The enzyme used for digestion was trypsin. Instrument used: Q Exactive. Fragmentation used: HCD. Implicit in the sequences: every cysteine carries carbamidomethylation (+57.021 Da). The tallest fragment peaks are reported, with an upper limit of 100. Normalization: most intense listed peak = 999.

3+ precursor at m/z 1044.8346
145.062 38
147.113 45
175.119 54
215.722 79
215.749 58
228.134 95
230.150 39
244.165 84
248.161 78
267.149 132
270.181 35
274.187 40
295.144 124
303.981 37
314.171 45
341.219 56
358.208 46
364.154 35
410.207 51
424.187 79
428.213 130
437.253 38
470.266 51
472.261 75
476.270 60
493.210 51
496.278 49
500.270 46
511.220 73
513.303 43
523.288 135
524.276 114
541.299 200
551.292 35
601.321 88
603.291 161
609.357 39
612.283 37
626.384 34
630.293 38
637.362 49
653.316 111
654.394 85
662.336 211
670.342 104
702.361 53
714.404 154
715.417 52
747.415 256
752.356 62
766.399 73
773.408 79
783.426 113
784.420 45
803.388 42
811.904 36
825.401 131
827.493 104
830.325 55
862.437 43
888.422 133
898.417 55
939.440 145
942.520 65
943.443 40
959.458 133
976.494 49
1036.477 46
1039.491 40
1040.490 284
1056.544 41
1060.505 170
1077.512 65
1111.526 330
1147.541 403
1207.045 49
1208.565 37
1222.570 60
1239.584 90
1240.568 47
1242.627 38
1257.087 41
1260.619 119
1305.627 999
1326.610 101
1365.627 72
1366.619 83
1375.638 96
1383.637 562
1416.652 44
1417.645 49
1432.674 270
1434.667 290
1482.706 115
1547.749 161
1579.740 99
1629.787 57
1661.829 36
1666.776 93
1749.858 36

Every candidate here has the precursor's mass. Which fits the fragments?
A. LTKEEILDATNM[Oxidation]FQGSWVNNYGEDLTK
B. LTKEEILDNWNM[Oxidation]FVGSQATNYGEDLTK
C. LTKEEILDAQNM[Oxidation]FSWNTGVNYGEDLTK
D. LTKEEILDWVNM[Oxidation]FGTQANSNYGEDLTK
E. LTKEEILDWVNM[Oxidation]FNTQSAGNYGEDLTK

LTKEEILDNWNM[Oxidation]FVGSQATNYGEDLTK, listed as B. The b and y ions that match come to 12 for A, 21 for B, 10 for C, 10 for D and 12 for E.

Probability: 0.99
Peak annotations:
147.113 y_1
230.150 y_2-H2O
248.161 y_2
476.270 y_4
500.270 int KEEI
601.321 b_5
662.336 y_6
670.342 b_11-NH3++
714.404 b_6
752.356 b_12++
825.401 y_7
827.493 b_7
939.440 y_8
942.520 b_8
1040.490 y_9
1056.544 b_9
1111.526 y_10
1222.570 y_11-NH3
1239.584 y_11
1242.627 b_10
1326.610 y_12
1365.627 y_13-H2O
1366.619 y_13-NH3
1383.637 y_13
1434.667 b_25-NH3++
1482.706 y_14
1629.787 y_15
1749.858 b_14